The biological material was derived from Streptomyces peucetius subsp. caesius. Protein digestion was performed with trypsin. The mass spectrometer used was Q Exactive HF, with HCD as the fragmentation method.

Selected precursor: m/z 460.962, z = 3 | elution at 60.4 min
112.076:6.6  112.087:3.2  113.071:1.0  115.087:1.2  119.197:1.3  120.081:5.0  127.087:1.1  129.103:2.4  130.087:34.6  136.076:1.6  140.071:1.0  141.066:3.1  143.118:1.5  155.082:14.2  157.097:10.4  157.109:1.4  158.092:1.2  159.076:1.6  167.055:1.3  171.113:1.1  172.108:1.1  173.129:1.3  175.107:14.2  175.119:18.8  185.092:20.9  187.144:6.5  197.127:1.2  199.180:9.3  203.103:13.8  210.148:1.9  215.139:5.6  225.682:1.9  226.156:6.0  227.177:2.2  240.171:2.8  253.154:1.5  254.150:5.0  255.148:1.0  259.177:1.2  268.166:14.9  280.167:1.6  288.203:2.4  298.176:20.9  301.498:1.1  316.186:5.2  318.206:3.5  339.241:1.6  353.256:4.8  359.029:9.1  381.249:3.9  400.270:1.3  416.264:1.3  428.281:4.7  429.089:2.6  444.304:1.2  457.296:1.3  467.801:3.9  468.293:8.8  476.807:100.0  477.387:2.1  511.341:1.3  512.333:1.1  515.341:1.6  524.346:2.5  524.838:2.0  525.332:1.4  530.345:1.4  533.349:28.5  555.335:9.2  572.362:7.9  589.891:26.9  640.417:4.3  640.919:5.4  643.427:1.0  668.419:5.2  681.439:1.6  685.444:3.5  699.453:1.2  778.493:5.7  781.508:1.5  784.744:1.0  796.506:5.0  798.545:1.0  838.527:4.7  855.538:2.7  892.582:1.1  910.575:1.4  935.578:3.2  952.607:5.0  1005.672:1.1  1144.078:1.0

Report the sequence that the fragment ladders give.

The precursor at m/z 460.962 with charge 3+ has a neutral mass of 1379.864 Da.

Start at 19.018 (water plus a proton) and follow the y series from the C-terminus:
y1 175.119: +156.101 = R
y3 444.304: +269.185 = maybe L/I + R; order not shown
y4 515.341: +71.037 = A
y5 572.362: +57.021 = G
y6 685.444: +113.082 = L/I
y(n) 952.607: +267.163 = a gap (residues unknown)
What remains between the final y ion and the whole peptide (MH+)? 428.26 = a gap (residues unknown)

b ladder, starting at 1.007 for a proton, read from the N-terminus:
b2 203.103: +202.096 = maybe A + M, or T + T; order not shown
b3 316.186: +113.083 = L/I

From b 316.186, y 952.607 and the neutral mass: 113.09 = L/I

These steps get as far as <202.096>LL<267.163>LGA<269.185>R, leaving the gaps open. L stands for leucine or isoleucine, which have the same mass.

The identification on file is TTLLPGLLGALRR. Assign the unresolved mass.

202.096: TT, 202.095 by calculation
267.163: PGL, 267.158 by calculation
269.185: LR, 269.185 by calculation
Total: 1379.861 Da calculated, 1379.864 Da from the precursor.

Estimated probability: 99%
Fragment annotation: {"y1": 175.119, "y3": 444.304, "y4": 515.341, "y5": 572.362, "y6": 685.444, "y8++": 428.281, "y9": 952.607, "y9++": 476.807, "y10++": 533.349, "y11++": 589.891, "y12++": 640.417, "b2": 203.103, "b3": 316.186, "y1-H2O": 157.109, "y1-NH3": 158.092, "y5-NH3": 555.335, "y6-NH3": 668.419, "y7-NH3": 781.508, "y8-NH3": 838.527, "y9-NH3": 935.578, "y9-NH3++": 468.293, "y10-NH3++": 524.838, "b2-H2O": 185.092, "b3-H2O": 298.176, "a2": 175.107, "int. PG-CO": 127.087, "int. GL-CO": 143.118, "int. PG": 155.082, "int. GL": 171.113, "int. TL-CO": 187.144, "int. TL-H2O": 197.127, "int. LL-CO": 199.180, "int. TL": 215.139, "int. LL": 227.177, "int. LPG": 268.166, "int. LLPG": 381.249, "Imm-R-NH3": 112.087, "y12++ M+1": 640.919}